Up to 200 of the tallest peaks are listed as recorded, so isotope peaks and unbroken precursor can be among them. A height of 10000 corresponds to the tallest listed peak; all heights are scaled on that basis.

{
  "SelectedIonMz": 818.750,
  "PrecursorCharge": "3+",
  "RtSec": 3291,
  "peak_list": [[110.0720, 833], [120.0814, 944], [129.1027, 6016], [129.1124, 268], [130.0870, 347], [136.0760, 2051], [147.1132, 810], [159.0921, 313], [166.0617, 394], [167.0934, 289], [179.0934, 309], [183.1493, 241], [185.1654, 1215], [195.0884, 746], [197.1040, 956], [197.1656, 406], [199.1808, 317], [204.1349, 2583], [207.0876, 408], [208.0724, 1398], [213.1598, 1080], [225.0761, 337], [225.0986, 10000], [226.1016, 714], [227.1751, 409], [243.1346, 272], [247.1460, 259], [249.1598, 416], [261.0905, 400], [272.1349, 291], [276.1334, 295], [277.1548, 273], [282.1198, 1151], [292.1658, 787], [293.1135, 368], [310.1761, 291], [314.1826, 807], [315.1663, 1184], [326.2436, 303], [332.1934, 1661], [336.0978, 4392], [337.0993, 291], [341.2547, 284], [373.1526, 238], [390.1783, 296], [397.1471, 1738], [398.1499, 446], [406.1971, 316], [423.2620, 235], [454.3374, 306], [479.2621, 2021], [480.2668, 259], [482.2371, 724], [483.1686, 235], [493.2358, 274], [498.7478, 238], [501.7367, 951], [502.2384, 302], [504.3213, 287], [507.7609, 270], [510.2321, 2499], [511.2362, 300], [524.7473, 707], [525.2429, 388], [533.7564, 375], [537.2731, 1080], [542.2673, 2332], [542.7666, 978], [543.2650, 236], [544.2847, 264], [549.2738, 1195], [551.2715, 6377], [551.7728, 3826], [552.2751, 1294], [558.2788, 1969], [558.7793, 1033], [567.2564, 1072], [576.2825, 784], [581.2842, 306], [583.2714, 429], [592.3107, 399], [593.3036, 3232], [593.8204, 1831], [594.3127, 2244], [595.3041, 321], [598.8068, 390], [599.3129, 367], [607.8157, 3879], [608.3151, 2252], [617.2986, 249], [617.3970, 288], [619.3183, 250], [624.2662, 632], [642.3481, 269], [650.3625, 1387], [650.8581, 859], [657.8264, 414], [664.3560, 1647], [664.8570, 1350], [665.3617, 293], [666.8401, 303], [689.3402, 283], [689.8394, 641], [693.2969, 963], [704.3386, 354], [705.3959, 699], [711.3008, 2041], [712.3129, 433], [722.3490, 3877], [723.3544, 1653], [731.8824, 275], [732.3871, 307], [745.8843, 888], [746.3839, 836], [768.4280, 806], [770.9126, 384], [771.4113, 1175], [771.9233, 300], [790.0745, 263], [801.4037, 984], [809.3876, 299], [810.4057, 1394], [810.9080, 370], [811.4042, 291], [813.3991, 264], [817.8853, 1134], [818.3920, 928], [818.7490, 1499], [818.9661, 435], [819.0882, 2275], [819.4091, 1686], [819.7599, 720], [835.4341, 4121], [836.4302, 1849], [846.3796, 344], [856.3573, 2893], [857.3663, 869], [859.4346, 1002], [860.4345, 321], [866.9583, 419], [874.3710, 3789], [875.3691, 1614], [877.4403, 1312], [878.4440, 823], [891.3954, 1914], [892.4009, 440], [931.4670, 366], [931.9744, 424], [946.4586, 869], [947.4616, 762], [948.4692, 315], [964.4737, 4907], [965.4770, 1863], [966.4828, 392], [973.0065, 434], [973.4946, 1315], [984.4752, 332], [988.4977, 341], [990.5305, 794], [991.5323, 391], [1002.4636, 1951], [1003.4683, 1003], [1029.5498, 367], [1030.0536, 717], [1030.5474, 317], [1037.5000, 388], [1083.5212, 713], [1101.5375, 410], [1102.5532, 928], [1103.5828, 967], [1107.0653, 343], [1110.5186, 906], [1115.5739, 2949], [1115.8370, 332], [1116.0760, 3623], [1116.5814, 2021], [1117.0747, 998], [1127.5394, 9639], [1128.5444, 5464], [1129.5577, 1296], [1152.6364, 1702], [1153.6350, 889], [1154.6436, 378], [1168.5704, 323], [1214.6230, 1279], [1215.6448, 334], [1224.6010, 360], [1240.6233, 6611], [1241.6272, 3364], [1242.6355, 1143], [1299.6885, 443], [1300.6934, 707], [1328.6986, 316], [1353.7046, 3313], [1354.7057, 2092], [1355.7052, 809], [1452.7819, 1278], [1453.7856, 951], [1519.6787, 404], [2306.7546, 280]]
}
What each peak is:
147.1132 y1 +K
204.1349 y2 +G
332.1934 y3 +Q
479.2621 y4 +F
593.3036 y5 +N
722.3490 y6 +E
835.4341 y7 +L
964.4737 y8 +E
1127.5394 y9 +Y
1240.6233 y10 +L
1353.7046 y11 +I
1452.7819 y12 +V
973.0065 y17^2
1029.5498 y18^2 +L
1115.5739 y20^2 +GD
225.0986 b2 +SH
282.1198 b3 +G
397.1471 b4 +D
510.2321 b5 +L
567.2564 b6 +G
711.3008 b8 +GS
874.3710 b9 +Y
1002.4636 b10 +K
501.7367 b10^2
1101.5375 b11 +V
551.2715 b11^2
1214.6230 b12 +I
607.8157 b12^2
664.3560 b13^2 +L
745.8843 b14^2 +Y
810.4057 b15^2 +E
866.9583 b16^2 +L
931.4670 b17^2 +E
988.4977 b18^2 +N
129.1027 y1-H2O
130.0870 y1-NH3
314.1826 y3-H2O
315.1663 y3-NH3
576.2825 y5-NH3
704.3386 y6-H2O
946.4586 y8-H2O
1110.5186 y9-NH3
1107.0653 y20-NH3^2
207.0876 b2-H2O
693.2969 b8-H2O
856.3573 b9-H2O
1083.5212 b11-H2O
542.2673 b11-H2O^2
598.8068 b12-H2O^2
801.4037 b15-H2O^2
197.1040 a2
482.2371 a5
846.3796 a9
818.7490 p^3
167.0934 HG-CO internal
185.1654 VI-CO internal
195.0884 HG internal
199.1808 IL-CO internal
213.1598 VI internal
227.1751 IL internal
243.1346 EL internal
249.1598 LY-CO internal
276.1334 FQ internal
277.1548 LY internal
292.1658 YK internal
293.1135 YE internal
326.2436 VIL internal
341.2547 KVI internal
390.1783 NFQ internal
406.1971 LYE internal
454.3374 KVIL internal
504.3213 YKVI internal
110.0720 imm. H
120.0814 imm. F
136.0760 imm. Y
226.1016 b2+i
398.1499 b4+i
480.2668 y4+i
502.2384 b10^2+i
511.2362 b5+i
542.7666 b11-H2O^2+i
543.2650 b11-H2O^2+2i
551.7728 b11^2+i
552.2751 b11^2+2i
594.3127 y5+i
599.3129 b12-H2O^2+i
608.3151 b12^2+i
664.8570 b13^2+i
665.3617 b13^2+2i
723.3544 y6+i
746.3839 b14^2+i
810.9080 b15^2+i
811.4042 b15^2+2i
819.0882 p^3+i
836.4302 y7+i
857.3663 b9-H2O+i
875.3691 b9+i
931.9744 b17^2+i
947.4616 y8-H2O+i
948.4692 y8-H2O+2i
965.4770 y8+i
966.4828 y8+2i
1003.4683 b10+i
1030.0536 y18^2+i
1030.5474 y18^2+2i
1116.0760 y20^2+i
1116.5814 y20^2+2i
1117.0747 y20^2+3i
1128.5444 y9+i
1129.5577 y9+2i
1241.6272 y10+i
1242.6355 y10+2i
1354.7057 y11+i
1355.7052 y11+2i
1453.7856 y12+i
Likeliest peptide: SHGDLGGSYKVILYELENFQGK
Confidence: almost certain
Modifications: none | Chemical formula: C111H168N28O35 | Calculated monoisotopic mass: 2453.2227 Da | Matched intensity: 77% | Taxon: Homo sapiens | Residues the ladder does not order: S1-H2, G7-S8

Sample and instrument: Sample origin: Homo sapiens. Enzyme used for proteolysis: trypsin. These are HCD spectra.